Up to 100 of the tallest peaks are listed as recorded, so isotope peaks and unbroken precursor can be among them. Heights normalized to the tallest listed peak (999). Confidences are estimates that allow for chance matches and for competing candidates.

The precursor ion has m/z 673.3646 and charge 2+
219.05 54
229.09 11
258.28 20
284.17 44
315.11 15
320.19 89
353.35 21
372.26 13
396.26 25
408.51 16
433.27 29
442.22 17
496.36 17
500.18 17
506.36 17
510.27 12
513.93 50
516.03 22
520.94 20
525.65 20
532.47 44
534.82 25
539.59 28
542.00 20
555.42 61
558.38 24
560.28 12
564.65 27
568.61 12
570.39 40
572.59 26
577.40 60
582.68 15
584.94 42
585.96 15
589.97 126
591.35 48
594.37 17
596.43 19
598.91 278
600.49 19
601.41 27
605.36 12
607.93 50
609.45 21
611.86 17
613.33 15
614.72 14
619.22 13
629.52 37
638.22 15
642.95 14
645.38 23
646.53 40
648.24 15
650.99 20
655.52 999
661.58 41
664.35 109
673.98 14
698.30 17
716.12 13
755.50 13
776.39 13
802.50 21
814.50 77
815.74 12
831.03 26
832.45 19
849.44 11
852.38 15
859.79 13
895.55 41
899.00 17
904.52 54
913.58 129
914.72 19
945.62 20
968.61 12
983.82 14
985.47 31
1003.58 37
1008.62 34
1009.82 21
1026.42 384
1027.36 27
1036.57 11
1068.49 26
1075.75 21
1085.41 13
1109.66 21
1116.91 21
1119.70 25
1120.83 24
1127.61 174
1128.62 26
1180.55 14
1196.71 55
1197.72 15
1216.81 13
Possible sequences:
1. LGTAVQDEVITSL | 0.99
Formula: C58H100N14O22 | Theoretical neutral mass: 1344.7137 Da | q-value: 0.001 | Measured neutral mass: 1344.715 Da | Residues whose order the peaks leave open: L1-A4, S12-L13
Peak assignments:
219.05: y2
320.19: y3
433.27: y4
532.47: y5
661.58: y6
904.52: y8
1003.58: y9
570.39: b6
814.50: b8
913.58: b9
1026.42: b10
1127.61: b11
895.55: b9-H2O
1008.62: b10-H2O
1109.66: b11-H2O
1196.71: b12-H2O
664.35: p-H2O++
914.72: b9 isotope
1027.36: b10 isotope
1128.62: b11 isotope

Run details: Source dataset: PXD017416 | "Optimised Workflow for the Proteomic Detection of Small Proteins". The sample: organism: Bacillus subtilis; strain: 168 trp+; material: cells; extract: Arg-C digest; method: LTQ Orbitrap Elite, CID. Fragmented using CID. The fragment scans are low resolution (about ±0.5 m/z).